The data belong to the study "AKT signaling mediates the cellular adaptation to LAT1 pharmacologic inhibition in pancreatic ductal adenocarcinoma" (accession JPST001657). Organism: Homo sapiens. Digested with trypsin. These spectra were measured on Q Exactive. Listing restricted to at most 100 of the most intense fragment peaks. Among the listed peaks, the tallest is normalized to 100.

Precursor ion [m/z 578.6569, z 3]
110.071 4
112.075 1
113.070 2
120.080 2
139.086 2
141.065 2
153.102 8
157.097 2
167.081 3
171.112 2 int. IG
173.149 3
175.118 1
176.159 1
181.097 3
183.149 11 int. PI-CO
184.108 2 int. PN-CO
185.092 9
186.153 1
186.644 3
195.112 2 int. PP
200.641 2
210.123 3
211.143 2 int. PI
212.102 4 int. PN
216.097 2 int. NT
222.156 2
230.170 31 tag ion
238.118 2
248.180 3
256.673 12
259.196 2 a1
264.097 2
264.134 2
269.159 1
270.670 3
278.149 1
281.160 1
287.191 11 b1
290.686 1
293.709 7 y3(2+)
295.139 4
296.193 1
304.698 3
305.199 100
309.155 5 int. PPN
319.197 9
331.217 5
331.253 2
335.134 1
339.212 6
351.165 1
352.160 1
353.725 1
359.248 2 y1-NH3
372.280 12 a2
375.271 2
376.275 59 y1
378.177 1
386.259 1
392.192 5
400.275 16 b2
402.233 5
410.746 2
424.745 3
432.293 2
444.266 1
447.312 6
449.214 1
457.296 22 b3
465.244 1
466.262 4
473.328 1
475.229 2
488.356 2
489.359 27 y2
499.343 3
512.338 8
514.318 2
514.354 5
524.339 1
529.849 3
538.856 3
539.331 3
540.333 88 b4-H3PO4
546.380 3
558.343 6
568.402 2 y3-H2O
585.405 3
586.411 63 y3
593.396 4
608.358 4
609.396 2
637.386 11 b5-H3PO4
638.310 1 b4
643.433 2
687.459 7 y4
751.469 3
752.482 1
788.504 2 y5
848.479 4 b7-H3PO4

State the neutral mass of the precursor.
M = (m/z − 1.00728) × 3 = 1732.949 Da.

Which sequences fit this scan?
{"(+229.16)-GIGT(+79.97)PPNTTPIK(+229.16)": "very high, 99%"}

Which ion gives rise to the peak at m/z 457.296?
m/z 457.296 is identified as b3, representing the first 3 residues (GIG), charge 1+.